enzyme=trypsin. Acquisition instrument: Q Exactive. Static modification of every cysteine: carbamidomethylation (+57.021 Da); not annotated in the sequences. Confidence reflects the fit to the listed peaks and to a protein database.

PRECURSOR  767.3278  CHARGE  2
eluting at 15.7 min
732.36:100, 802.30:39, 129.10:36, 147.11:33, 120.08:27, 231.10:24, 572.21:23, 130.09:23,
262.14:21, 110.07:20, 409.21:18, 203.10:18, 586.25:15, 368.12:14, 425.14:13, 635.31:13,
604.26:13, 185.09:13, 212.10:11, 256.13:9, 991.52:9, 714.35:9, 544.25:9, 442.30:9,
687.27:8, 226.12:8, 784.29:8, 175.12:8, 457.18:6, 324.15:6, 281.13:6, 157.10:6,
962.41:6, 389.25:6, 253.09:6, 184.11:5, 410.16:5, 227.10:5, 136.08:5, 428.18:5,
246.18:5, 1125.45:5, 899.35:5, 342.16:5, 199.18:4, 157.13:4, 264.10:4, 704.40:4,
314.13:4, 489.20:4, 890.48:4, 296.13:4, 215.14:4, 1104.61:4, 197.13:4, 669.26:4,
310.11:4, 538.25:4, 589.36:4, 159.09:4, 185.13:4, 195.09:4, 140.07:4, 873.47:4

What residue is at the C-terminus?
That is lysine (K).

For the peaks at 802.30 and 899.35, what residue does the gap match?
It works out to 97.05, which fits proline (P) (residue mass 97.05).

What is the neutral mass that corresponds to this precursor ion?
The m/z less the proton mass (1.00728), all multiplied by 2, is 1532.641 Da.

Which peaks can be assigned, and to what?
147.11  y1
262.14  y2
409.21  y3
538.25  y4
635.31  y5
732.36  y6
962.41  y8
231.10  b2
687.27  b6
802.30  b7
899.35  b8
1125.45  b10
129.10  y1-H2O
130.09  y1-NH3
714.35  y6-H2O
669.26  b6-H2O
784.29  b7-H2O
203.10  a2
195.09  GH internal
227.10  PE internal
253.09  HD internal
310.11  GHD internal
324.15  PPE internal
342.16  FGH internal
368.12  HDD internal
425.14  GHDD internal
457.18  FGHD internal
489.20  PEFD internal
586.25  PPEFD internal
110.07  immonium H
120.08  immonium F

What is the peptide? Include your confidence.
{"TEFGHDDPPEFDK": 0.99}

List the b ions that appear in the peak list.
b2, b6, b7, b8 and b10.